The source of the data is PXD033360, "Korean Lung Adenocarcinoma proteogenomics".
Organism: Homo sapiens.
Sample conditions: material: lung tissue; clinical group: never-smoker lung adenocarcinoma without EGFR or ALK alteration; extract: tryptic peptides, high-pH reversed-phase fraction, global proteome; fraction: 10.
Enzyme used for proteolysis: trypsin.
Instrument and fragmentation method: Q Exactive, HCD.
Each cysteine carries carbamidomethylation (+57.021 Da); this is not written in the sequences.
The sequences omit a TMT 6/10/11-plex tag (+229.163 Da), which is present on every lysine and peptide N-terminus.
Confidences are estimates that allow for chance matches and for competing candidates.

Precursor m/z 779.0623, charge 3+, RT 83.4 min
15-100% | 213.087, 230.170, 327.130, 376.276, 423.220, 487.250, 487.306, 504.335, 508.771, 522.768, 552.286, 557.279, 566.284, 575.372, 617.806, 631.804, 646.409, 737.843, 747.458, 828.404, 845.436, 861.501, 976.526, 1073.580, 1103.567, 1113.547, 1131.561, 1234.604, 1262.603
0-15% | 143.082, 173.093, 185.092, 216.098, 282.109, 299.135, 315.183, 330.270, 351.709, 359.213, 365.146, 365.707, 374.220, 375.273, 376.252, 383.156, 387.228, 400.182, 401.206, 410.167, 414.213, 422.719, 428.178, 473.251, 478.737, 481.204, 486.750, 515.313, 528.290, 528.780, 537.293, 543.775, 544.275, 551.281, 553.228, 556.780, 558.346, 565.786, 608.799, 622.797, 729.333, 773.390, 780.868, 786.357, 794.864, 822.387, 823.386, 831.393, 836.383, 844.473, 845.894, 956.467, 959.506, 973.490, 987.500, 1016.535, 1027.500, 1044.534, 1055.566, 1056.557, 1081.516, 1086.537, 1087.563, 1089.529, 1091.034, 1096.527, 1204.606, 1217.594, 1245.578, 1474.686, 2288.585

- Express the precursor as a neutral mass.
  That works out to 2334.165 Da: (m/z − 1.00728) × 3.

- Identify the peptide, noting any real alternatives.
  ERNTDQASMPDNTAAQK
Probability: 0.99

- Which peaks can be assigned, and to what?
  143.082  internal AA
173.093  internal TA
185.092  internal PD-CO
213.087  internal PD
216.098  internal NT
230.170  cleaved tag
315.183  b(3)++
327.130  internal PDN
359.213  b(1)
365.707  b(4)++
376.276  y(1)
414.213  b(5)-H2O++
423.220  b(5)++
428.178  internal PDNT
478.737  b(6)-NH3++
487.250  b(6)++
487.306  y(2)-NH3
504.335  y(2)
515.313  b(2)
522.768  b(7)++
528.290  y(8)-H2O++
528.780  y(8)-NH3++
537.293  y(8)++
557.279  b(8)-H2O++
558.346  y(3)-NH3
566.284  b(8)++
575.372  y(3)
622.797  b(9)-H2O++
631.804  b(9)++
646.409  y(4)
729.333  b(11)-NH3++
737.843  b(11)++
747.458  y(5)
773.390  parent-NH3+++
786.357  b(12)-NH3++
794.864  b(12)++
828.404  b(5)-NH3
836.383  b(13)-H2O++
844.473  y(6)-NH3
845.436  b(5)
861.501  y(6)
956.467  b(6)-NH3
959.506  y(7)-NH3
973.490  b(6)
976.526  y(7)
1016.535  a(7)
1027.500  b(7)-NH3
1044.534  b(7)
1055.566  y(8)-H2O
1056.557  y(8)-NH3
1073.580  y(8)
1103.567  a(8)
1113.547  b(8)-H2O
1131.561  b(8)
1234.604  a(9)
1245.578  b(9)-NH3
1262.603  b(9)
1474.686  b(11)

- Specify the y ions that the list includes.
  y1, y2, y3, y4, y5, y6, y7 and y8.

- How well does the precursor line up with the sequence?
  With a calculated m/z of 779.0619, the error comes to +0.5 ppm.